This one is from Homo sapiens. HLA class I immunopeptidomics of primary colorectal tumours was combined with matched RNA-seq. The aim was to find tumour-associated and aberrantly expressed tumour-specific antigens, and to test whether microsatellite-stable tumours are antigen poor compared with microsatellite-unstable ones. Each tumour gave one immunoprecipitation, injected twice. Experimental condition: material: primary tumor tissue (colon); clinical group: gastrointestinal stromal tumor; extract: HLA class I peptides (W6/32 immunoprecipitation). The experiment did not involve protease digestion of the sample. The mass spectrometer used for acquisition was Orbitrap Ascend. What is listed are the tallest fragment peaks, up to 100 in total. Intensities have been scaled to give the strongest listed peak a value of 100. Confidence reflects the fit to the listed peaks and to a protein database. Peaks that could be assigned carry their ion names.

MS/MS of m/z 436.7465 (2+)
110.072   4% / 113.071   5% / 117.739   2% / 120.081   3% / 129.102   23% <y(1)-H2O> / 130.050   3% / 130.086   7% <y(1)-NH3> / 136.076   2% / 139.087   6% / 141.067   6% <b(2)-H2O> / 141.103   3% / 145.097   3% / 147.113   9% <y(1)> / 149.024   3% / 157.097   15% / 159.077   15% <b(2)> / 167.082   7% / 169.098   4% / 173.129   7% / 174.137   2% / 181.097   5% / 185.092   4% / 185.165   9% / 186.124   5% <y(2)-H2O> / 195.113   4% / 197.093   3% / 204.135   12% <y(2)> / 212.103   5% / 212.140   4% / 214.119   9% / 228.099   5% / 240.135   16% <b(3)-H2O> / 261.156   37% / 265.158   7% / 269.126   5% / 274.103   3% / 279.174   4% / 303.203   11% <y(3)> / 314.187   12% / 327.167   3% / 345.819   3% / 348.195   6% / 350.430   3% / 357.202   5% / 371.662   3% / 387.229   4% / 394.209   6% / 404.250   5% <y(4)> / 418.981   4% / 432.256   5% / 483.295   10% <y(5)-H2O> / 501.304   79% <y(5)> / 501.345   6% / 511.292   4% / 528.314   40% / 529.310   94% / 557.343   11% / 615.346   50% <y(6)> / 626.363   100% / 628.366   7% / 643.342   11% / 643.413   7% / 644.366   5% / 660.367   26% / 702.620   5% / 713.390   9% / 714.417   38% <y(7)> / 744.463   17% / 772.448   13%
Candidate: GTVNPTVGK
Est. probability: 0.99
Modified residues: none
Elemental formula: C37H65N11O13
Theoretical neutral mass: 871.4763 Da
Share of listed intensity explained: 33%
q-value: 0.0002
Protein match: Teneurin-4 (TENM4, Q6N022)
Species: Homo sapiens
Neutral mass: 871.478 Da
Order not fixed by the main ion series: G1-T2